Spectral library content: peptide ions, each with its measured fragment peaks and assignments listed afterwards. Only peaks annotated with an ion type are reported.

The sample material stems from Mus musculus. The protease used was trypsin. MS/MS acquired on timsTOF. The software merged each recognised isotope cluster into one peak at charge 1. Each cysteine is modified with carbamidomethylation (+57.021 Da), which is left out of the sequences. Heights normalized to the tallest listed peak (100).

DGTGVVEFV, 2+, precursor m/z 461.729
72.08 94 immonium V
74.06 9 immonium T
84.04 7 immonium E-H2O
88.04 3 a1
102.06 9 immonium E
118.09 34 y1
120.08 100 immonium F
201.12 12 internal VE-CO
229.12 9 internal VE
249.12 3 internal EF-CO
265.15 18 y2
277.12 3 internal EF
313.11 6 b4-H2O
331.12 3 b4
412.18 6 b5-H2O
430.19 5 b5
511.25 3 b6-H2O
640.29 3 b7-H2O
Assignment confidence: near certain, 99%